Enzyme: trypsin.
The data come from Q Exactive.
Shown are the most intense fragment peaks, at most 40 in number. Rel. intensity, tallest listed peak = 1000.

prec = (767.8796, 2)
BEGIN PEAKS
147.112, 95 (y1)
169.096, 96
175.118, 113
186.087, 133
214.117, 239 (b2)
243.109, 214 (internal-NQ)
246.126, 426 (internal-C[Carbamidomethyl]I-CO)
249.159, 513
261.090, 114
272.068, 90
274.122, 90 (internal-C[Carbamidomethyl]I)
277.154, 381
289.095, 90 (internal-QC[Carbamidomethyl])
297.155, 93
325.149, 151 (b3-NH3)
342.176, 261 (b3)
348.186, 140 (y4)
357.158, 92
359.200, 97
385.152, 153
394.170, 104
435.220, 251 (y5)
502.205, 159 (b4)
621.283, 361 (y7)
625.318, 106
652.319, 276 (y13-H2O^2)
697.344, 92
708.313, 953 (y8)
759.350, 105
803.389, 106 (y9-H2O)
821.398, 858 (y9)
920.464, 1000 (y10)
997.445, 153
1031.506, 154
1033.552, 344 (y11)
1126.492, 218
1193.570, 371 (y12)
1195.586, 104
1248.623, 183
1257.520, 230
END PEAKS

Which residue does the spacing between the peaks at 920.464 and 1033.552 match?
Gap of 113.088 observed, consistent with residue mass 113.084 for leucine or isoleucine (L/I).

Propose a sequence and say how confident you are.
* VNQC[Carbamidomethyl]IVISGESGSGK: almost certain

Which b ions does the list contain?
b2, b3 and b4.

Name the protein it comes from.
Unconventional myosin-IXb (MYO9B, Q13459), residues 231 to 245.